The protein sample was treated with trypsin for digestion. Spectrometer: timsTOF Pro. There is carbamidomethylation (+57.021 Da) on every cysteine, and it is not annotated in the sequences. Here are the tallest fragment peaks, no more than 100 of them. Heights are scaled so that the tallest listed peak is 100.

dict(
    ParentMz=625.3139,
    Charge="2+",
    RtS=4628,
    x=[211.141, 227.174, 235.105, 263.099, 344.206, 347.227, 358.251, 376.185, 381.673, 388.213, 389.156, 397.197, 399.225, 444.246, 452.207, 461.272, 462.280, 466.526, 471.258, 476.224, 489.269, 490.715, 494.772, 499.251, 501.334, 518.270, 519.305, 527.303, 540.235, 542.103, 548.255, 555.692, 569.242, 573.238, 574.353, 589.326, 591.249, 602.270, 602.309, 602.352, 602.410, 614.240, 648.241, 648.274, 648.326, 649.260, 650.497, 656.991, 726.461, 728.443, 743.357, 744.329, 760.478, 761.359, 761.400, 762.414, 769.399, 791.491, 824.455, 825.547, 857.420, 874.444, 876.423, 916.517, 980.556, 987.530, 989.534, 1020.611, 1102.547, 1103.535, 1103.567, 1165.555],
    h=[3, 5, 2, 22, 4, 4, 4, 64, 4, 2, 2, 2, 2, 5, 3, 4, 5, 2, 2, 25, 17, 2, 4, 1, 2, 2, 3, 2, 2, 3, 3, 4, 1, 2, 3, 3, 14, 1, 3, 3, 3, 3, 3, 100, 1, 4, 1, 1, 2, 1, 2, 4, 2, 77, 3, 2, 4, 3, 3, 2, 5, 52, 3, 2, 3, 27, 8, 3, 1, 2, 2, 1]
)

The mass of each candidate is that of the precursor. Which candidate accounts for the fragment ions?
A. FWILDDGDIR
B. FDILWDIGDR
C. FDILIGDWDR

C (FDILIGDWDR). b and y ions matched to peaks: 1 for A, 7 for B and 11 for C.

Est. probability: 0.99
Interpreted peaks: 476.224 = y3, 591.249 = y4, 648.274 = y5, 761.359 = y6, 874.444 = y7, 987.530 = y8, 1102.547 = y9, 263.099 = b2, 376.185 = b3, 489.269 = b4, 602.352 = b5, 573.238 = y4-H2O, 744.329 = y6-NH3, 857.420 = y7-NH3, 471.258 = b4-H2O, 235.105 = a2, 461.272 = a4, 574.353 = a5, 227.174 = internal-IL, 399.225 = internal-LIGD